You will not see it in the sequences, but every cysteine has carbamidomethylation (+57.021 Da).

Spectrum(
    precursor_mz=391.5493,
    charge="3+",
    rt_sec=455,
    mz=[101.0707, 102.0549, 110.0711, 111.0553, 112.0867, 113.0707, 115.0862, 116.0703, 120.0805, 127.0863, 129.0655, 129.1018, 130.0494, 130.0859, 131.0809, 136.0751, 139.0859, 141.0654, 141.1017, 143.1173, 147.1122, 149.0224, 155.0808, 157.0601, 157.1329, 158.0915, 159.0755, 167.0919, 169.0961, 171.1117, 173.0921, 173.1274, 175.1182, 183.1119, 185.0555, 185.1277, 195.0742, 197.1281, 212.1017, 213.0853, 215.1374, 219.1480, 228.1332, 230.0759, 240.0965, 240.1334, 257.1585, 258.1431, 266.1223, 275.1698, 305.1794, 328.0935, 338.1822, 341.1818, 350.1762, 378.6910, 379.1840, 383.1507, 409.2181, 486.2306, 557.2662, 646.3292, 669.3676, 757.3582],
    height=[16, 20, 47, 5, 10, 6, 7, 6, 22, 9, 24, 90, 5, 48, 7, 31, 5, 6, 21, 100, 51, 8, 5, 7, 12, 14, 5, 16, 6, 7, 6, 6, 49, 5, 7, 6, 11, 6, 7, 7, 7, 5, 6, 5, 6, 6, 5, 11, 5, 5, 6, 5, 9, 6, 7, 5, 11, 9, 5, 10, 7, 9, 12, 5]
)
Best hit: REAEAAELKR
ID confidence: fairly high, 90%
Modifications: none
Elemental formula: C48H85N17O17
Theoretical neutral mass: 1171.6309 Da
Matched peaks: 102.0549 -> immonium E, 112.0867 -> immonium R-NH3, 158.0915 -> y1-NH3, 175.1182 -> y1, 379.1840 -> b7++, 486.2306 -> b4, 557.2662 -> b5, 757.3582 -> b7

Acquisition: The proteins had been digested by trypsin. Fragmentation was carried out by HCD, with Q Exactive HF as the instrument.